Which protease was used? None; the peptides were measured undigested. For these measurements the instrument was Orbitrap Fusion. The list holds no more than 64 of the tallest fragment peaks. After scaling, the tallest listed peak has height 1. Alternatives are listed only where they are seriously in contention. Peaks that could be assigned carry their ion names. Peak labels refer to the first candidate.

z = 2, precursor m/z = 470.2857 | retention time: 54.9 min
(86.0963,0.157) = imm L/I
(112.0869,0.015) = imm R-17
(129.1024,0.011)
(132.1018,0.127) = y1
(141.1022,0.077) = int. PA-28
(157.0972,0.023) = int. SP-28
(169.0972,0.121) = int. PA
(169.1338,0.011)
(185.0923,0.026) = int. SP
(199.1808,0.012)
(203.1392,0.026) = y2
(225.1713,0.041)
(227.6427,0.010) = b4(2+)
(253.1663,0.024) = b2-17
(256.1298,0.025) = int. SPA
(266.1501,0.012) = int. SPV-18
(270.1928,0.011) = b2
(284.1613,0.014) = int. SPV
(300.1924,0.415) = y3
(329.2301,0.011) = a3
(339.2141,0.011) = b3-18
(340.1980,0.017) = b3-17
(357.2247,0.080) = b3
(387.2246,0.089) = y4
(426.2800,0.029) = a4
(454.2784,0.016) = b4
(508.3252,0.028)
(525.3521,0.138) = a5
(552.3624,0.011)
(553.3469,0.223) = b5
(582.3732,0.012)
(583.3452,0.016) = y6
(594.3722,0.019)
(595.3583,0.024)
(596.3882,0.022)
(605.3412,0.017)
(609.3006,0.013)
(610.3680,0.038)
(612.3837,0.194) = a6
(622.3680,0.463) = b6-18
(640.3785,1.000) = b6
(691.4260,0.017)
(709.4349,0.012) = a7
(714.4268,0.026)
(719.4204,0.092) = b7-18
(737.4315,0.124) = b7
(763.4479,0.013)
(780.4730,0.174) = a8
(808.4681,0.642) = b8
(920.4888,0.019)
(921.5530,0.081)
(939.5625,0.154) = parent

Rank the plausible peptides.
RLSPVSPAL [almost certain]

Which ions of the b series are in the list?
b2, b3, b4, b5, b6, b7 and b8.

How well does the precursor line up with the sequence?
Against the calculated m/z of 470.2847, the error is +2.1 ppm.

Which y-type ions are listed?
y1, y2, y3, y4 and y6.